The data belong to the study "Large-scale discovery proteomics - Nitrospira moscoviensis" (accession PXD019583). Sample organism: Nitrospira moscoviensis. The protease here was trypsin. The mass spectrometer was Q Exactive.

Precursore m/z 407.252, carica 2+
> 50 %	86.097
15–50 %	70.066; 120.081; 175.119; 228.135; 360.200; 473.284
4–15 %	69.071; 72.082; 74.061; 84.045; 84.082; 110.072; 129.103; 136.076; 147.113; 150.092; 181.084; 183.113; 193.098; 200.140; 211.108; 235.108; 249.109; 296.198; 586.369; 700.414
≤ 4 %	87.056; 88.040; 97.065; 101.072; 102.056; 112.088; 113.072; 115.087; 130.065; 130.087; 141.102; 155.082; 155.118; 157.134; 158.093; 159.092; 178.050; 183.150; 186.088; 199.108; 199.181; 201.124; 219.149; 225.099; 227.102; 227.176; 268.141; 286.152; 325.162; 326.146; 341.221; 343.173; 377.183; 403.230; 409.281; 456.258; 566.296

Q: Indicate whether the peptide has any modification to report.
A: No.

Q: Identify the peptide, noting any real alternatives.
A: {"INILGQR": "secure"}

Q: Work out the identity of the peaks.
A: 84.045 = imm(Q-NH3) | 86.097 = imm(L/I) | 87.056 = imm(N) | 101.072 = imm(Q) | 112.088 = imm(R-NH3) | 158.093 = y1-NH3 | 175.119 = y1 | 186.088 = internal-GQ | 199.181 = internal-IL-CO | 200.140 = a2 | 211.108 = b2-NH3 | 227.176 = internal-IL | 228.135 = b2 | 286.152 = y2-NH3 | 341.221 = b3 | 343.173 = y3-NH3 | 360.200 = y3 | 456.258 = y4-NH3 | 473.284 = y4 | 586.369 = y5 | 700.414 = y6

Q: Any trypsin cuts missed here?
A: No missed cleavages.

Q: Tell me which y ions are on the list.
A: y1, y3, y4, y5 and y6.

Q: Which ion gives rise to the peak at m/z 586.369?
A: m/z 586.369: y5, the last 5 residues (ILGQR), charge 1+.

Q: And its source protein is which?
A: PurE domain-containing protein (NITMOv2_0481, A0A0K2G8K9), residues 244 to 250.